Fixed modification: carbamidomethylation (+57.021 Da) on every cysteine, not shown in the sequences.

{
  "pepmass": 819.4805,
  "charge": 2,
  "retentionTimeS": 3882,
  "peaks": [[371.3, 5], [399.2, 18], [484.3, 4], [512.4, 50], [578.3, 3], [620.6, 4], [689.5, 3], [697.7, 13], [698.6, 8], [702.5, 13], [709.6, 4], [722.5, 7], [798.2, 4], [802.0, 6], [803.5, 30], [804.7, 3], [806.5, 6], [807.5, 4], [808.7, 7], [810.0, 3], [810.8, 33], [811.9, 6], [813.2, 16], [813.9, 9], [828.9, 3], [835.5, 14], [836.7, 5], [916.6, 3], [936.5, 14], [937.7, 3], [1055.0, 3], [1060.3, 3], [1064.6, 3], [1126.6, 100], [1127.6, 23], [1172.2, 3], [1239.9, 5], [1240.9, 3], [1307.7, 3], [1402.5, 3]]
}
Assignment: AIDVIPLLTPVVMEK - good
PTMs: none; Chemical formula: C76H132N16O21S; Monoisotopic mass: 1636.9474 Da; Precursor mass error: -0.6 ppm; Intensity explained: 74%; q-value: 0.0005; Precursor neutral mass: 1636.946 Da
Ion assignments: {"y6": 702.5, "y7": 803.5, "y8": 916.6, "y10": 1126.6, "y11": 1239.9, "y11^2": 620.6, "b4": 399.2, "b5": 512.4, "b7": 722.5, "b8": 835.5, "b9": 936.5, "a4": 371.3, "a5": 484.3, "p-18^2": 810.8, "b8 13C": 836.7, "b9 13C": 937.7, "y10 13C": 1127.6, "y11 13C": 1240.9}

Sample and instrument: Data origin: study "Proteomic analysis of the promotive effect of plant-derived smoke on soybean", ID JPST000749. Recorded for this sample: organism: Glycine max (soybean). The enzyme used for digestion was trypsin. Spectra were acquired on LTQ Orbitrap. MS2 resolution: low (0.5 m/z tolerance).